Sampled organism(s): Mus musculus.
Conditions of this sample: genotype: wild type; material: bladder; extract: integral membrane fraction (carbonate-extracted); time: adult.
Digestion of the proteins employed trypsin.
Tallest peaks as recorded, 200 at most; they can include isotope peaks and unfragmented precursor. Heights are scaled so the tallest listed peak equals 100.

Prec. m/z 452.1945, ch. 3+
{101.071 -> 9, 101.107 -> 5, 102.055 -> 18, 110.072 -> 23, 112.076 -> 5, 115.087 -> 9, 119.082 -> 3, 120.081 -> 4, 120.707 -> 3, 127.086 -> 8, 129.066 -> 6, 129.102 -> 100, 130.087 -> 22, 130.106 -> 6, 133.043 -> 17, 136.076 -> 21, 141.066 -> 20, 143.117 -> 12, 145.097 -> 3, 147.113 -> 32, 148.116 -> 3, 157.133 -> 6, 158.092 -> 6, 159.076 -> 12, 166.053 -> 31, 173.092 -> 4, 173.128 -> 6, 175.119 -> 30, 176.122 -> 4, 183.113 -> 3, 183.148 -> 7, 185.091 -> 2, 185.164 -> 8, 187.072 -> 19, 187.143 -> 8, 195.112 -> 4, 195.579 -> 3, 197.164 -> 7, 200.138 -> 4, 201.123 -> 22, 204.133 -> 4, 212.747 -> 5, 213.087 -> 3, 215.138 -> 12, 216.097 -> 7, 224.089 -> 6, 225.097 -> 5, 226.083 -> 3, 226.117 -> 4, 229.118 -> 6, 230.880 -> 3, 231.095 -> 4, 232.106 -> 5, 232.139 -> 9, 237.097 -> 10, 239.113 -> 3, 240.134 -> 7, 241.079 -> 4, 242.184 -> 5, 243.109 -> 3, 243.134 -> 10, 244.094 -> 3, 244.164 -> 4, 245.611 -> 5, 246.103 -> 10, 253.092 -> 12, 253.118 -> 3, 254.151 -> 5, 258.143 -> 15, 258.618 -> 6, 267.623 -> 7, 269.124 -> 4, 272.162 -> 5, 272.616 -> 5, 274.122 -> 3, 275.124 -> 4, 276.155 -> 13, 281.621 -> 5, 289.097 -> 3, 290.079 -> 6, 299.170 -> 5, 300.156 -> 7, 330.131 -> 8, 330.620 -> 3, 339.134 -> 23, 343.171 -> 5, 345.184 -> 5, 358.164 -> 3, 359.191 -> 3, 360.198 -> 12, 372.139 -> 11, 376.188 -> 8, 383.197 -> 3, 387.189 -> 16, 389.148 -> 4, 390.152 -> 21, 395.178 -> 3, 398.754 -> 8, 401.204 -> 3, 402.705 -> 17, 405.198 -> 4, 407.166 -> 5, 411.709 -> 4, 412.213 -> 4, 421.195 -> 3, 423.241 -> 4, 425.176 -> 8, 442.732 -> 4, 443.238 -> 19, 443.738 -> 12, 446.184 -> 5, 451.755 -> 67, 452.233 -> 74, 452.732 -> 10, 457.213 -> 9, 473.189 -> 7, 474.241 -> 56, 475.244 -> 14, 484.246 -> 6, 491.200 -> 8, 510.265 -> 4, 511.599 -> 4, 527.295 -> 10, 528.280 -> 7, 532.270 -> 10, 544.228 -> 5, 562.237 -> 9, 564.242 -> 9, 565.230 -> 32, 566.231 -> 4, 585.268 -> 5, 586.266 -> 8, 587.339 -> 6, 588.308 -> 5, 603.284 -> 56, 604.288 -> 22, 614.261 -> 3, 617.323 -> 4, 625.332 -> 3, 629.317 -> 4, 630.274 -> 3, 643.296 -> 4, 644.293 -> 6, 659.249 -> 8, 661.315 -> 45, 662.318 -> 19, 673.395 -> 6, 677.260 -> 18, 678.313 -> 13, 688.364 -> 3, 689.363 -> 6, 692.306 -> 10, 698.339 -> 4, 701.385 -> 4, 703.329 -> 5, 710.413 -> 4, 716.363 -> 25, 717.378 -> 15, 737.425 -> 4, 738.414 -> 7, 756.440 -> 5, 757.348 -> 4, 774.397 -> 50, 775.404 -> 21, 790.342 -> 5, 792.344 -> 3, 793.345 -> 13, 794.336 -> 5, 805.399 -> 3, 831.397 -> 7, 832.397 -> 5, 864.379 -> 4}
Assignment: DHHTADLC[+57.0215]Q[+0.9840]EK
ID confidence: very high, 99%
Modifications: carbamidomethylation on C8 and deamidation on Q9
Elemental formula: C54H83N17O22S
Theoretical neutral mass: 1353.5619 Da
Mass error: -0.2 ppm
Share of listed intensity explained: 30%
Bond coverage: 9 of 10
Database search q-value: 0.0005
From protein: Protein-glutamine gamma-glutamyltransferase 2 (Tgm2, P21981)
Species: Mus musculus
Annotation: 101.107: immonium K; 102.055: immonium E; 110.072: immonium H; 129.102: y1-H2O; 130.087: y1-NH3; 130.106: y1-H2O+i; 133.043: immonium C(cam); 147.113: y1; 148.116: y1+i; 195.579: b3²⁺; 225.097: a2; 237.097: b4-H2O²⁺; 246.103: b4²⁺; 253.092: b2; 258.143: y2-H2O; 272.616: b5-H2O²⁺; 276.155: y2; 281.621: b5²⁺; 300.156: int(ADL); 330.131: b6-H2O²⁺; 339.134: b6²⁺; 372.139: b3-H2O; 387.189: y3-H2O; 389.148: int(DLC[+57.0215]); 390.152: b3; 401.204: int(TADL); 405.198: y3; 425.176: int(HTAD); 446.184: precursor-H2O³⁺; 473.189: b4-H2O; 491.200: b4; 544.228: b5-H2O; 562.237: b5; 565.230: y4; 566.231: y4+i; 659.249: b6-H2O; 677.260: b6; 678.313: y5; 790.342: b7; 793.345: y6; 864.379: y7